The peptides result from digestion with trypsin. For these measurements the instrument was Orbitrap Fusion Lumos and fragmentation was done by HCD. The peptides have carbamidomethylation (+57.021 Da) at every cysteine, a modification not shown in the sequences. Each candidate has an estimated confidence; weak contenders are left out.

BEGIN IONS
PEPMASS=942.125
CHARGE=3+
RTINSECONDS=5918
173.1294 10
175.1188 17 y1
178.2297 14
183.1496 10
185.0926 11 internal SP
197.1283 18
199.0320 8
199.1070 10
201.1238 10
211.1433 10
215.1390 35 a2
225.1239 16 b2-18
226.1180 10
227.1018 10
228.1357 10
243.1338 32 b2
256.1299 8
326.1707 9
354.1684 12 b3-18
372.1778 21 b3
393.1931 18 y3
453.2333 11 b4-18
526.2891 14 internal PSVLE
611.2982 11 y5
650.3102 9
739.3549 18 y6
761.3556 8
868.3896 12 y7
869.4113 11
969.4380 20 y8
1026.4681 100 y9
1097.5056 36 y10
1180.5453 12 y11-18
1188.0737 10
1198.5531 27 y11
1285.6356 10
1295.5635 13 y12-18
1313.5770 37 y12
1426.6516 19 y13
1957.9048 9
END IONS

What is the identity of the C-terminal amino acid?
Arginine, i.e. R.

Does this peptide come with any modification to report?
The answer is no.

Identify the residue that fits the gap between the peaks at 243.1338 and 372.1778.
Between the peaks lies a gap of 129.0440, matching glutamate (E), for which the residue mass is 129.0426.

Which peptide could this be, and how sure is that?
EIEVDSSPSVLEILDTAGTEQFASMR
Match confidence: 99%
Close rivals: n/a

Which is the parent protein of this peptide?
Ras-related protein Rap-2a (Rap2a, Q80ZJ1), residues 43 to 68; the same sequence is also encoded elsewhere (other genes: 2).

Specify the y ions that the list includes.
y1, y3, y5, y6, y7, y8, y9, y10, y11, y12 and y13.

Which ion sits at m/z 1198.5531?
The signal at m/z 1198.5531 corresponds to y11, namely the last 11 residues (TAGTEQFASMR), charge 1+.